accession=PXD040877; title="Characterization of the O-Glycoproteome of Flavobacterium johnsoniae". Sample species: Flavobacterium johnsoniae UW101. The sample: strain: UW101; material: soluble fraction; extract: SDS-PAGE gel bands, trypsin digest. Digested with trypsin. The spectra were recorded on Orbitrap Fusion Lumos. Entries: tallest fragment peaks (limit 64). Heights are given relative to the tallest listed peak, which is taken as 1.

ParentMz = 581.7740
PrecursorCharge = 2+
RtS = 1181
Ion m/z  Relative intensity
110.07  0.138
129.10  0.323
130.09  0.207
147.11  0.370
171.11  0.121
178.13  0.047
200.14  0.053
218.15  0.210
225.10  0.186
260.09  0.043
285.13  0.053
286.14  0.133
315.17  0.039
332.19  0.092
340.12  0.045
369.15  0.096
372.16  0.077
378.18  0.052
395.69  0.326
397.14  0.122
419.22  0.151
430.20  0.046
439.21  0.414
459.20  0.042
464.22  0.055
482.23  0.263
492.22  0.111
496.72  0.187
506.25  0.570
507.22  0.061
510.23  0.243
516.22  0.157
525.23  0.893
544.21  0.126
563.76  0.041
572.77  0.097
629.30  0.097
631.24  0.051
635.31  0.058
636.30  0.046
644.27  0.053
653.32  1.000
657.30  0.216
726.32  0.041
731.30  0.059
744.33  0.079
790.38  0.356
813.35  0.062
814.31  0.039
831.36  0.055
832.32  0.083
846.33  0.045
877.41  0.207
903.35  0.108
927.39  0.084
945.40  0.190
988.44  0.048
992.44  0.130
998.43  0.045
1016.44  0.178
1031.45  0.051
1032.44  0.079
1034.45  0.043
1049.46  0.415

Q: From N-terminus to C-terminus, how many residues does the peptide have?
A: Length: 11 residues.

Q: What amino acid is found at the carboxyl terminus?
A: K, lysine.

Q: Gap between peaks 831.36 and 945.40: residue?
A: The step is 114.04; asparagine (N) has residue mass 114.04 and matches it.

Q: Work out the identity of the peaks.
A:
* 147.11 = y1
* 218.15 = y2
* 332.19 = y3
* 419.22 = y4
* 506.25 = y5
* 653.32 = y6
* 790.38 = y7
* 395.69 = y7^2+
* 877.41 = y8
* 439.21 = y8^2+
* 992.44 = y9
* 496.72 = y9^2+
* 1049.46 = y10
* 525.23 = y10^2+
* 171.11 = b2
* 286.14 = b3
* 510.23 = b5
* 657.30 = b6
* 744.33 = b7
* 831.36 = b8
* 945.40 = b9
* 1016.44 = b10
* 129.10 = y1-18
* 130.09 = y1-17
* 200.14 = y2-18
* 315.17 = y3-17
* 635.31 = y6-18
* 636.30 = y6-17
* 430.20 = y8-18^2+
* 1031.45 = y10-18
* 1032.44 = y10-17
* 516.22 = y10-18^2+
* 492.22 = b5-18
* 726.32 = b7-18
* 813.35 = b8-18
* 927.39 = b9-18
* 998.43 = b10-18
* 482.23 = a5
* 629.30 = a6
* 988.44 = a10
* 572.77 = p-18^2+
* 225.10 = int(SH)
* 260.09 = int(GDS)
* 285.13 = int(HF)
* 340.12 = int(DSH)
* 372.16 = int(SHF)
* 397.14 = int(GDSH)
* 459.20 = int(SHFS)
* 110.07 = imm. H

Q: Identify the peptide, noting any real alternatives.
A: IGDSHFSSNAK
Estimated probability: 99%